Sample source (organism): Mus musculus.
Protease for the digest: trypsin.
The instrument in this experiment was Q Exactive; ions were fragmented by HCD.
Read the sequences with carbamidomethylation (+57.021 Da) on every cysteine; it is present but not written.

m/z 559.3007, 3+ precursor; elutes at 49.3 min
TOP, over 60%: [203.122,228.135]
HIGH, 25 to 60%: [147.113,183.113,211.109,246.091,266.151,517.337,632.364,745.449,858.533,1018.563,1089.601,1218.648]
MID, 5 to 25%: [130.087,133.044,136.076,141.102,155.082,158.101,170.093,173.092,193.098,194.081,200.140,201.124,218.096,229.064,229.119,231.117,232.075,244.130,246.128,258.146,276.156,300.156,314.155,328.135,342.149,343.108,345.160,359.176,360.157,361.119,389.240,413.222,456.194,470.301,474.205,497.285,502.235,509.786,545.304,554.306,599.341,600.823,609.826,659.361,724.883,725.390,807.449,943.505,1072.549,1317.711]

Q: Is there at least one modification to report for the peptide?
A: Nope.

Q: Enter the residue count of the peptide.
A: 14 amino acid residues.

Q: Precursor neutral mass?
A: 1674.880 Da, obtained as 3 × (m/z − 1.00728).

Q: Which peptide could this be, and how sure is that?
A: LNMVEACLLDKLEK
Conf.: 99%
Close rivals: none found

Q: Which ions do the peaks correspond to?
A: 130.09 [y1-NH3] | 133.04 [Imm-C(cam)] | 147.11 [y1] | 200.14 [a2] | 201.12 [internal VE-CO] | 203.12 [internal MV-CO] | 211.11 [b2-NH3] | 218.10 [internal NM-CO] | 228.14 [b2] | 229.12 [internal VE] | 231.12 [internal MV] | 232.08 [internal AC] | 244.13 [internal DK] | 246.09 [internal NM] | 258.15 [y2-H2O] | 276.16 [y2] | 300.16 [internal VEA] | 342.15 [b3-NH3] | 343.11 [internal EAC-H2O] | 345.16 [internal NMV] | 359.18 [b3] | 361.12 [internal EAC] | 389.24 [y3] | 470.30 [internal LLDK] | 474.21 [internal NMVE] | 502.24 [internal CLLD] | 509.79 [y8 2+] | 517.34 [y4] | 545.30 [y9 2+] | 600.82 [y10-H2O 2+] | 609.83 [y10 2+] | 632.36 [y5] | 659.36 [y11 2+] | 724.88 [y12 2+] | 725.39 [y12 2+ isotope] | 745.45 [y6] | 858.53 [y7] | 1018.56 [y8] | 1089.60 [y9] | 1218.65 [y10] | 1317.71 [y11]

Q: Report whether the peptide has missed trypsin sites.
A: The enzyme failed to cut after K11, giving a count of 1.

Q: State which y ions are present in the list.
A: y1, y2, y3, y4, y5, y6, y7, y8, y9, y10, y11 and y12.